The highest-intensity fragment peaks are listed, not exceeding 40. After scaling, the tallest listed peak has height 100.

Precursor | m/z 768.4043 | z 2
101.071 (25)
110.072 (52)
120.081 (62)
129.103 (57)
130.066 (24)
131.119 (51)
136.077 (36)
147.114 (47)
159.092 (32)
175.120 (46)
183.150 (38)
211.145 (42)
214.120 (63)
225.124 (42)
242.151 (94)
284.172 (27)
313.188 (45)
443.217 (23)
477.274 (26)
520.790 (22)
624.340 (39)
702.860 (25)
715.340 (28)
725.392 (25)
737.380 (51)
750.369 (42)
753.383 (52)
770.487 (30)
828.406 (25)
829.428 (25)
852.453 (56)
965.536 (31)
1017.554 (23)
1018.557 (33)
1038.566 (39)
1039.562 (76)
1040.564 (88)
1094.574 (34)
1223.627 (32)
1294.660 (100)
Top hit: IQAEELVEFSSGVK (99%)
Modifications: none
Theoretical neutral mass: 1534.7879 Da
Bond coverage: 9 of 13
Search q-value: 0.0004
From protein: ATP synthase subunit alpha, mitochondrial (ATP1, P07251)
Species: Saccharomyces cerevisiae
Precursor neutral mass: 1534.794 Da
Explained peaks: y1 147.114, y5 477.274, y6 624.340, y7 753.383, y8 852.453, y9 965.536, y10 1094.574, y11 1223.627, y12 1294.660, b2 242.151, b3 313.188, y1-H2O 129.103, y13-H2O++ 702.860, b2-NH3 225.124, internal-AEEL 443.217, Imm-Q 101.071, Imm-F 120.081

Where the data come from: Species: Saccharomyces cerevisiae. Experimental condition: material: mitochondria; genotype: wild type; method: Orbitrap Exploris 480, DDA positive mode. The digesting enzyme was trypsin. Fragmentation was carried out by HCD.